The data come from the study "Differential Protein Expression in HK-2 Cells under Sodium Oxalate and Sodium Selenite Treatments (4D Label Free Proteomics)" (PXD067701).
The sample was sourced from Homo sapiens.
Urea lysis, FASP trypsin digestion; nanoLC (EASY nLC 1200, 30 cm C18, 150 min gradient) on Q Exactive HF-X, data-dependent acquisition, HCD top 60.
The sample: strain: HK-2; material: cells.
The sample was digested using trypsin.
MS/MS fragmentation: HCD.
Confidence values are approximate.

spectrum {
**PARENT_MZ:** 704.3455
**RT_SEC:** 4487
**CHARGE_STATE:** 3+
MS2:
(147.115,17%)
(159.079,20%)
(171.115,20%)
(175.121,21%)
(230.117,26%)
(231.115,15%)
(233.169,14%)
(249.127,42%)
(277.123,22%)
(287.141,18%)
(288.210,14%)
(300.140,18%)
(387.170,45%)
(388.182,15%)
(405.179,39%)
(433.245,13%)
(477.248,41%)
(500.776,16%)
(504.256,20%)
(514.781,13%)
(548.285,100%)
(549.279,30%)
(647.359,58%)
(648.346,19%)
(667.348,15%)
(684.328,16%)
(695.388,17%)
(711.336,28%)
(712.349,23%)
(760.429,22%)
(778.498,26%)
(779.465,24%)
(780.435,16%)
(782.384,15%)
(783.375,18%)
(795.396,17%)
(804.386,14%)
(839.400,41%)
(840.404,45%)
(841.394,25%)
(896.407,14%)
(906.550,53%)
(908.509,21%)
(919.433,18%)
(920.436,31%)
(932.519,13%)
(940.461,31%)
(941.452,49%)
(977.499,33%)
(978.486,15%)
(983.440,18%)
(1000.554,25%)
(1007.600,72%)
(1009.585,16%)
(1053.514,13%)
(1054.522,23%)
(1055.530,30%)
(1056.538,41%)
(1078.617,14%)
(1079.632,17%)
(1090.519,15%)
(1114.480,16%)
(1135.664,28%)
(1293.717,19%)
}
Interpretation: EFQVPMATTEGC(+57.02)LVASTNR 99%
Molecular formula: C88H143N25O31S2 | Matched intensity: 31% | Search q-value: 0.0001 | Protein: 3-hydroxy-3-methylglutaryl-coenzyme A reductase (HMGCR, P04035) | Taxon: Homo sapiens | Measured neutral mass: 2110.015 Da | Residues whose order the peaks leave open: E1-F2, P5-E10, G11-C12, S16-N18
Annotation:
y1 175.121
y4 477.248
y5 548.285
y6 647.359
y7 760.429
y9 977.499
y15²⁺ 804.386
b2 277.123
b3 405.179
b4 504.256
y4-H2O²⁺ 230.117
y15-H2O²⁺ 795.396
b3-H2O 387.170
a2 249.127
internal PMA 300.140
Apparently also in the isolation window: FEPIHGNFLLTGAYDNTAK, charge 3, m/z 703.36; its peaks: y1 147.115, y4 433.245, y6 711.336, y7 782.384, y8 839.400